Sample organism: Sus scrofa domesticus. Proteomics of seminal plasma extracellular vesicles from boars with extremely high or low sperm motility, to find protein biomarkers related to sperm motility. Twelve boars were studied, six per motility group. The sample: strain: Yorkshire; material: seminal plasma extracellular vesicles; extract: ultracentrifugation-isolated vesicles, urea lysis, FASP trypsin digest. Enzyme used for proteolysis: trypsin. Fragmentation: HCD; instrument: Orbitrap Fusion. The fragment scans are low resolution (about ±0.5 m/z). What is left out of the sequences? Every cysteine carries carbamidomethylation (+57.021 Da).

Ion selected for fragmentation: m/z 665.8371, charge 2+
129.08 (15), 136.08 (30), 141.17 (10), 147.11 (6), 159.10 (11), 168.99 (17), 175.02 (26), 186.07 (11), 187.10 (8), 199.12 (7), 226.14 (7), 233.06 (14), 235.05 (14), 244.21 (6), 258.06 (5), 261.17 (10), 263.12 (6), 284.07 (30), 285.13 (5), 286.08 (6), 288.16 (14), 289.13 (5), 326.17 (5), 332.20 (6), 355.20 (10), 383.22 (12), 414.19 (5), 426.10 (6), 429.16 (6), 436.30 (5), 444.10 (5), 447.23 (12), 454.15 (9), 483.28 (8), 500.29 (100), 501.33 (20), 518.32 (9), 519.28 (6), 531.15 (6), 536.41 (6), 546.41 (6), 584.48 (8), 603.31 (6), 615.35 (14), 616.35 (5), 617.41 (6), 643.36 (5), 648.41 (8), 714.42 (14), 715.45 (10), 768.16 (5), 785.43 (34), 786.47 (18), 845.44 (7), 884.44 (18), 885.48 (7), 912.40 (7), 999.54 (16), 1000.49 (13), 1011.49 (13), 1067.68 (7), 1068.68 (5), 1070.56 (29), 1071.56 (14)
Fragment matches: 175.02 y(1) +R, 500.29 y(4) +PVE, 615.35 y(5) +D, 714.42 y(6) +V, 785.43 y(7) +A, 884.44 y(8) +V, 999.54 y(9) +N(+0.98), 1070.56 y(10) +A, 584.48 y(11)^2 +P, 261.17 b(2) +YP, 332.20 b(3) +A, 447.23 b(4) +N(+0.98), 546.41 b(5) +V, 617.41 b(6) +A, 286.08 y(2)-H2O, 483.28 y(4)-NH3, 429.16 b(4)-H2O, 233.06 a(2), 518.32 a(5), 501.33 y(4) M+1, 616.35 y(5) M+1, 786.47 y(7) M+1, 885.48 y(8) M+1, 1071.56 y(10) M+1
Candidate sequences:
1. YPAN(+0.98)VAVDPVER (confidence 0.99)
Modified residues: deamidation on N4
Formula: C59H91N15O20
Theoretical neutral mass: 1329.6565 Da
Error: +2.4 ppm
Intensity explained: 53%
Backbone bonds with an ion: 9 of 11
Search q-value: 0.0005
Order not shown by the fragments: P9-E11